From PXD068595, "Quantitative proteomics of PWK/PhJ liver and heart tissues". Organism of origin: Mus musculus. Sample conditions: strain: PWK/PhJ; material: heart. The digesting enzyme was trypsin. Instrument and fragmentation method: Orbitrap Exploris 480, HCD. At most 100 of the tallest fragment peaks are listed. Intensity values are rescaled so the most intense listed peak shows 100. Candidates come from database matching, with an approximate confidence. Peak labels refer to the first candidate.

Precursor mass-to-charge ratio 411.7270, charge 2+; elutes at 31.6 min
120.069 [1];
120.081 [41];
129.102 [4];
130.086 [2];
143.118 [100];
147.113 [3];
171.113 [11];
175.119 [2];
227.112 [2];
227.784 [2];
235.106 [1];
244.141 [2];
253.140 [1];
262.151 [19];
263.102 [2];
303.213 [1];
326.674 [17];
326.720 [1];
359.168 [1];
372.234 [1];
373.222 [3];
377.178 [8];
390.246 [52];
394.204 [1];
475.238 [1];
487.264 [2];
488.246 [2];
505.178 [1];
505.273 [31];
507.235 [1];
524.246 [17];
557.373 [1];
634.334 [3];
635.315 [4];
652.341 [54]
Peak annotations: 147.113 -> y1 +K; 303.213 -> y2 +R; 390.246 -> y3 +S; 505.273 -> y4 +D; 253.140 -> y4++; 652.341 -> y5 +F; 326.674 -> y5++; 171.113 -> b2 +GI; 129.102 -> y1-H2O; 130.086 -> y1-NH3; 372.234 -> y3-H2O; 373.222 -> y3-NH3; 487.264 -> y4-H2O; 488.246 -> y4-NH3; 634.334 -> y5-H2O; 635.315 -> y5-NH3; 143.118 -> a2; 235.106 -> int(FD-CO); 244.141 -> int(SR); 263.102 -> int(FD); 359.168 -> int(DSR); 120.081 -> immonium F
Peptide candidates: {"GIFDSRK": "firm"}
PTMs: none
Formula: C36H59N11O11
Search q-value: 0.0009
Source protein: ATP-dependent 6-phosphofructokinase, muscle type (Pfkm, P47857)
Residues: 650-656
Organism: Mus musculus